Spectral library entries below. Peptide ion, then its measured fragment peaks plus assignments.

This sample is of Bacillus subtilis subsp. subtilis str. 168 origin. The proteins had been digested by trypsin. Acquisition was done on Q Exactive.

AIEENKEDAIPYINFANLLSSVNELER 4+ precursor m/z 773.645
104.053 30
120.081 579 imm. F
129.102 59
136.076 357 imm. Y
146.060 34
147.113 81
157.133 246 a2
159.091 34
171.115 35
173.128 32 internal LS-CO
175.119 160 y1
183.113 33 internal LS-H2O
185.129 165 b2
185.165 60
186.088 35 internal AN
197.128 37
200.140 37 internal IN-CO
201.066 57
201.124 38 internal LS
219.149 320
228.134 60 internal IN
231.098 34
233.129 173 internal PY-CO
244.165 209
247.144 126
261.123 276 internal PY
268.165 56
304.162 54 y2
333.156 56 internal NFA
374.206 90 internal IPY
399.260 120
417.246 45 y3
484.289 38
488.249 144 internal PYIN
543.251 33
546.294 26 y4
557.290 54
635.318 60 internal PYINF
643.310 41 y5-NH3
660.330 278 y5
706.355 43 internal PYINFA
759.399 70 y6
775.404 43
803.371 77
816.345 51
820.399 143
846.437 196 y7
898.446 27
911.405 26 b8-H2O
916.445 65 y8-NH3
929.425 105 b8
933.469 999 y8
972.474 43
973.483 61
983.445 30 b9-NH3
1000.461 543 b9
1046.549 312 y9
1113.542 234 b10
1114.529 93
1173.581 164
1272.674 40
1273.667 141 y11
1344.699 111 y12
1345.676 28
Estimated confidence: 99%

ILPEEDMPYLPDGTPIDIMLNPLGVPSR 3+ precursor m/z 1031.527
175.119 108 y1
183.149 212 internal LP-CO
199.181 93 a2
211.144 80 internal LP
213.088 83 internal PD
227.103 97 internal PE
227.176 43 b2
233.128 44 internal PY-CO
245.132 43 internal IM
261.124 100 internal PY
268.166 54 internal PLG
270.109 93 internal PDG
326.171 430 internal LPD
339.239 38
341.192 37 y3-H2O
342.176 54 y3-NH3
343.160 59
353.146 115
356.146 166 internal PEE
359.204 999 y3
360.160 45 internal DIM
371.156 187 internal PDGT
374.208 86 internal PYL
411.261 51
439.257 121 internal PIDI
458.274 92 y4
471.173 243 internal PEED
487.288 36
488.201 39
515.294 215 y5
526.217 64
570.298 68 internal PIDIM
602.212 159 internal PEEDM
628.379 37 y6
678.307 51
696.320 241
715.297 133
725.433 745 y7
791.392 42
800.388 45 a7
809.397 95
828.379 178 b7
839.474 525 y8
862.329 73
922.438 42
940.453 42
946.499 37 y18^2+
947.410 65
952.558 371 y9
975.416 212
1052.532 36
1069.509 77
1083.597 357 y10
1088.499 176 b9
1167.569 51
1183.575 38 b10-H2O
1196.685 128 y11
1201.578 291 b10
1311.708 207 y12
1313.690 34
1345.560 39
1521.849 165 y14
1522.841 191 y14 13C
1571.721 44 b14
Estimated confidence: 99%